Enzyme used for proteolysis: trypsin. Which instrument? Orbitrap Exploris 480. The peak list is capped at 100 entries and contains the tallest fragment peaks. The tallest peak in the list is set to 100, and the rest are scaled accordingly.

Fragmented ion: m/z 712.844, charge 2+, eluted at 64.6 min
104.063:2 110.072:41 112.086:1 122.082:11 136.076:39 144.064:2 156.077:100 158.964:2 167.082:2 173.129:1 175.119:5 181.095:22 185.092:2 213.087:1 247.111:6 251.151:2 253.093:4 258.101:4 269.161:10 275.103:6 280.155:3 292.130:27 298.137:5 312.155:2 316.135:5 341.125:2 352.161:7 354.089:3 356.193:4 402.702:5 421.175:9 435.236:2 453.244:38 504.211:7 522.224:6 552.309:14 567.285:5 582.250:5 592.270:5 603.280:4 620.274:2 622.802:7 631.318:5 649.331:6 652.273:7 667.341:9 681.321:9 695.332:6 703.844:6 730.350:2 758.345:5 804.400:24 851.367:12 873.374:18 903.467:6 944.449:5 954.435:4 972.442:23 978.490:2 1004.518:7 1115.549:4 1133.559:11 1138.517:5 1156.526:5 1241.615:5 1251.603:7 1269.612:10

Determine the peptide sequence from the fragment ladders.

Precursor neutral mass is 1423.673 Da (m/z 712.844, charge state 2+).

y series read C-terminus first; origin at water plus a proton (19.018):
y1 156.077: +137.059 = H
y2 269.161: +113.084 = L/I
y3 356.193: +87.032 = S
y4 453.244: +97.051 = P
y5 552.309: +99.065 = V
y6 667.341: +115.032 = D
y7 804.400: +137.059 = H
y8 903.467: +99.067 = V
y9 1004.518: +101.051 = T
y10 1133.559: +129.041 = E
Delta (MH+ - last y): 291.12 = a gap, perhaps Q + Y

From a start of one proton (1.007), the b ions read from the N-terminal end:
b2 292.130: +291.123 = a gap, perhaps Q + Y
b3 421.175: +129.045 = E
b4 522.224: +101.049 = T
b6 758.345: +236.121 = a gap, perhaps H + V
b7 873.374: +115.029 = D
b8 972.442: +99.068 = V
b10 1156.526: +184.084 = a gap, perhaps P + S
b11 1269.612: +113.086 = L/I
From the last b ion up to MH+ less water: 137.06 = H

Reading, N- to C-terminus: [291.123]ETVHDVPSLH (unresolved stretches are given as masses). Each L may be isoleucine.

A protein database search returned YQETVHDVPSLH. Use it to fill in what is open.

291.123: YQ, 291.122 by calculation
The peptide's calculated mass is 1423.673 Da.

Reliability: near certain
Annotated peaks:
156.077,y1
269.161,y2
356.193,y3
453.244,y4
552.309,y5
667.341,y6
804.400,y7
402.702,y7^2
903.467,y8
1004.518,y9
1133.559,y10
567.285,y10^2
631.318,y11^2
292.130,b2
421.175,b3
522.224,b4
758.345,b6
873.374,b7
972.442,b8
1156.526,b10
1269.612,b11
251.151,y2-18
435.236,y4-18
649.331,y6-18
1115.549,y10-18
622.802,y11-17^2
275.103,b2-17
504.211,b4-18
603.280,b5-18
954.435,b8-18
1138.517,b10-18
1251.603,b11-18
730.350,a6
944.449,a8
1241.615,a11
703.844,p-18^2
167.082,int(PS-18)
185.092,int(PS)
253.093,int(HD)
312.155,int(DVP)
352.161,int(VHD)
110.072,imm(H)
136.076,imm(Y)